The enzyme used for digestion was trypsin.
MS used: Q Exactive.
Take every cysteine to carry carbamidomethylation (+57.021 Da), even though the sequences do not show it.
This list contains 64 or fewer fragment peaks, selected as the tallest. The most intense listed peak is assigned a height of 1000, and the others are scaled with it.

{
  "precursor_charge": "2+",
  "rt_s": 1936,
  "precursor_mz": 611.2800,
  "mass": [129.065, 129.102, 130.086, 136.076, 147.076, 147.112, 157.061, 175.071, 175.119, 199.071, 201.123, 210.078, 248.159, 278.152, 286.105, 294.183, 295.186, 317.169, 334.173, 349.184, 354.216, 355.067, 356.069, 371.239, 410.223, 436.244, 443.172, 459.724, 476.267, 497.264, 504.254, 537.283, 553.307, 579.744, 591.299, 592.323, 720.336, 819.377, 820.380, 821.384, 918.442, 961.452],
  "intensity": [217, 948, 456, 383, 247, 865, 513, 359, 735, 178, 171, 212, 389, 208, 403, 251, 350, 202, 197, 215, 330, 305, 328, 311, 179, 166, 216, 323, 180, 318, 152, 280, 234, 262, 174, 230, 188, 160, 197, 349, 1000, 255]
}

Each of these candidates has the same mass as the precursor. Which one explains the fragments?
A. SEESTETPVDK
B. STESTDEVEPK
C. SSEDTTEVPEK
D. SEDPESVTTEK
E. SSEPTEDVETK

(E)
A count of matched b and y ions gives 1 for A, 1 for B, 4 for C, 1 for D and 9 for E.

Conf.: 90%
Marked peaks: {"147.112": "y(1)", "248.159": "y(2)", "476.267": "y(4)", "591.299": "y(5)", "720.336": "y(6)", "821.384": "y(7)", "918.442": "y(8)", "459.724": "y(8)++", "175.071": "b(2)", "129.102": "y(1)-H2O", "130.086": "y(1)-NH3", "157.061": "b(2)-H2O", "286.105": "b(3)-H2O", "147.076": "a(2)", "443.172": "internal PTED"}